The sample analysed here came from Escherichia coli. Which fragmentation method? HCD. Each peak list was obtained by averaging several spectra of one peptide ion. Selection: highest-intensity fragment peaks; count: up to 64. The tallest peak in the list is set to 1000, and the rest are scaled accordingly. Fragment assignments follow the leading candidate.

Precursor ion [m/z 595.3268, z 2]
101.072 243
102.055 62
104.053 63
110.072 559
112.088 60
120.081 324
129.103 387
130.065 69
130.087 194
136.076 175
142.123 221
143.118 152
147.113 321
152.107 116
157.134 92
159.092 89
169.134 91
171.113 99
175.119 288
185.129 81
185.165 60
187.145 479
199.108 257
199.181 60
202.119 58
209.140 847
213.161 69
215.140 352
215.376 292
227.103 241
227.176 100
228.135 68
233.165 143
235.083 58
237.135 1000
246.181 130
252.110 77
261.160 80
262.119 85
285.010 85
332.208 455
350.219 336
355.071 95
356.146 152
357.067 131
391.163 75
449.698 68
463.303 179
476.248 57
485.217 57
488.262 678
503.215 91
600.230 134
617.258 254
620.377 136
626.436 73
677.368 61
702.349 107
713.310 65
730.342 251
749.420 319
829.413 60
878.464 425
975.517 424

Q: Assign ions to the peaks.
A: 147.113 (y_1), 246.181 (y_2), 620.377 (y_5), 749.420 (y_6), 878.464 (y_7), 975.517 (y_8), 488.262 (y_8^2), 215.140 (b_2), 129.103 (y_1-H2O), 130.087 (y_1-NH3), 187.145 (a_2), 356.146 (PEE internal), 391.163 (EFN internal), 503.215 (PEEF internal), 617.258 (PEEFN internal), 730.342 (PEEFNI internal), 102.055 (imm(E)), 120.081 (imm(F))

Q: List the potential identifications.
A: {"LTPEEFNIVK": 0.99}

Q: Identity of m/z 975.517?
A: m/z 975.517 is identified as y_8, representing the last 8 residues (PEEFNIVK), charge 1+.

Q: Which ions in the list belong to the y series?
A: y1, y2, y5, y6, y7 and y8.

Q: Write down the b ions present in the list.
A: b2.